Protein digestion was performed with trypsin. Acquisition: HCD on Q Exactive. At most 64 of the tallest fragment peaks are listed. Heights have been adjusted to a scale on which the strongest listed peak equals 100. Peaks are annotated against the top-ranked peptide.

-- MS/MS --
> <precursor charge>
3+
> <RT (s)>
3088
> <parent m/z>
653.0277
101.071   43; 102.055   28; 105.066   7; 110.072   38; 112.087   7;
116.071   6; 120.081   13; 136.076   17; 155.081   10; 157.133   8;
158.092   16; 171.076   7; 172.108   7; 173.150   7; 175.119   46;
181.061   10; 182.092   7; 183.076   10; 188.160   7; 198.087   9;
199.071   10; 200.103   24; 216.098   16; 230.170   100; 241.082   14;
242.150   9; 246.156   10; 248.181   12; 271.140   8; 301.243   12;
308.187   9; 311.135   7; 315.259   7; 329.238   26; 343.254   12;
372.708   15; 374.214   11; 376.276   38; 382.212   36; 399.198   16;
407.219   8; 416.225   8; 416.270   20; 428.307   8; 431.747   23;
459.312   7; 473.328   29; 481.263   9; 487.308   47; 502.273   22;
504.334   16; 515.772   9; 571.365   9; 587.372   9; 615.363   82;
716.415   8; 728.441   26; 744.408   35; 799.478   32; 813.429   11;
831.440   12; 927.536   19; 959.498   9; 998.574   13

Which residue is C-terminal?
The residue is arginine (R).

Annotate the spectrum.
175.12 is y1; 246.16 is y2; 374.21 is y3; 502.27 is y4; 728.44 is y6; 799.48 is y7; 927.54 is y8; 998.57 is y9; 329.24 is b1; 416.27 is b2; 487.31 is b3; 615.36 is b4; 744.41 is b5; 831.44 is b6; 959.50 is b7; 158.09 is y1-NH3; 813.43 is b6-H2O; 301.24 is a1; 459.31 is a3; 587.37 is a4; 716.42 is a5; 271.14 is int(AQA); 399.20 is int(QAQA); 101.07 is imm. Q; 102.06 is imm. E; 112.09 is imm. R-NH3; 230.17 is cleaved tag

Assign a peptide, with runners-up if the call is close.
[TMT6plex]-VSAQESQAQAILQQAR
P(correct): 99%
Lower-ranked matches: none close

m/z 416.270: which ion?
Ion: b2. m/z: 416.270. Corresponds to the first 2 residues (VS), charge 1+.

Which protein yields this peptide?
Collagen alpha-1(V) chain (COL5A1, P20908), residues 539 to 554.

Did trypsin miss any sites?
No site was missed.

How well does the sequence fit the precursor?
The error is +1.1 ppm, given a calculated m/z of 653.0270.